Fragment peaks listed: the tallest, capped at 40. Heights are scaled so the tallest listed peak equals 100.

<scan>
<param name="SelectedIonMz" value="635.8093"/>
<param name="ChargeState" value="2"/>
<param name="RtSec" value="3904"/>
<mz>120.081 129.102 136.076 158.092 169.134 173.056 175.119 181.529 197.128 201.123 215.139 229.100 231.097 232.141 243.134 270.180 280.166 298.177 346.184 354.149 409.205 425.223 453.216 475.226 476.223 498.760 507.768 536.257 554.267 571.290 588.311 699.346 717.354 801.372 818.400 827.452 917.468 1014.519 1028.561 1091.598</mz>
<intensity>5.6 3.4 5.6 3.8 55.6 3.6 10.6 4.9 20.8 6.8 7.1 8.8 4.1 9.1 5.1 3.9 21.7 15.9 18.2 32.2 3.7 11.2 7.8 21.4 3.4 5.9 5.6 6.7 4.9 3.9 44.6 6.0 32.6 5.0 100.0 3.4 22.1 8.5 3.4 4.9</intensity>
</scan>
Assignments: y1 +R (175.119) | y2 +G (232.141) | y3 +N (346.184) | y4 +E (475.226) | y5 +L (588.311) | y6 +E (717.354) | y7 +T (818.400) | y8 +V (917.468) | y9 +P (1014.519) | y9^2+ (507.768) | b3 +C[+39.9949]LP (354.149) | b4 +V (453.216) | b5 +T (554.267) | y1-17 (158.092) | y5-17 (571.290) | y6-18 (699.346) | y7-17 (801.372) | y9-18^2+ (498.760) | b5-18 (536.257) | a2 (229.100) | a4 (425.223) | PV-28 internal (169.134) | PV internal (197.128) | VT internal (201.123) | EL-28 internal (215.139) | TE internal (231.097) | EL internal (243.134) | PVT-18 internal (280.166) | PVT internal (298.177)
Suggested sequence: C[+39.9949]LPVTELENGR
Match confidence: 75%
Neutral mass: 1269.604 Da

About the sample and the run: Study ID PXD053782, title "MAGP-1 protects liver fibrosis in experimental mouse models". The sample derives from Mus musculus. The study asks how loss of the microfibril protein MFAP-2 affects the extracellular matrix in fibrotic mouse liver. Livers from Mfap2 knockout mice and wild-type littermates, both given carbon tetrachloride (CCl4) for 8 weeks, were decellularized, and the insoluble matrisome of the scaffolds was compared by label-free proteomics. Experimental condition: material: liver extracellular matrix scaffold; genotype: wild type (Mfap2+/+ littermate); treatment: carbon tetrachloride (CCl4) injection; time: 8 weeks of CCl4; extract: decellularized insoluble matrix, in-solution digest. The digestion used trypsin. Instrument and fragmentation method: LTQ Orbitrap Elite, HCD.